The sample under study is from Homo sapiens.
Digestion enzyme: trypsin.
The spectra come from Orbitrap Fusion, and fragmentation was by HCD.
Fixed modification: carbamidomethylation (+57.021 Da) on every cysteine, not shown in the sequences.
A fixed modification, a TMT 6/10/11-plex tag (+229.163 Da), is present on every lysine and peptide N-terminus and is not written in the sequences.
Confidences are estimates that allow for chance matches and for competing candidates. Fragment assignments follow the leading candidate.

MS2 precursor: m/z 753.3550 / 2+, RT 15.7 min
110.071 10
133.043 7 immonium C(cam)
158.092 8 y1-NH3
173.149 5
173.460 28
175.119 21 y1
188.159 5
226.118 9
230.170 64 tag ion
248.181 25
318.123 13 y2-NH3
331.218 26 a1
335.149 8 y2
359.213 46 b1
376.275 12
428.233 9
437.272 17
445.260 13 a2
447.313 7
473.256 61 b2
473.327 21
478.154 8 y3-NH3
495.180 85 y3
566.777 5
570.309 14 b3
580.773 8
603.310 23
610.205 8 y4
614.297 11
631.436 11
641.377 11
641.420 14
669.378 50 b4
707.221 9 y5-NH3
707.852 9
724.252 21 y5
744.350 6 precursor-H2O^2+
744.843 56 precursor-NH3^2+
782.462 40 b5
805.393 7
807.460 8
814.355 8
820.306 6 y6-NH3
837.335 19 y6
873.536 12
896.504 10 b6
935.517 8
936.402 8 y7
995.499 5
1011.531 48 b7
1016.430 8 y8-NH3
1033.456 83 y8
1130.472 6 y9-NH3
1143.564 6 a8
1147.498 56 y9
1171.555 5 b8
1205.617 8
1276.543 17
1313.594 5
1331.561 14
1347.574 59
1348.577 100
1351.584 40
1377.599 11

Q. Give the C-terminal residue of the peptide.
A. Arginine [R].

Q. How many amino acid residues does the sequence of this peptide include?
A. 10 amino acid residues.

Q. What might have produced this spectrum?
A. {"ENPVINDCCR": 0.99}

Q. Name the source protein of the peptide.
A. TRPM8 channel-associated factor 1 (TCAF1, Q9Y4C2), residues 480 to 489.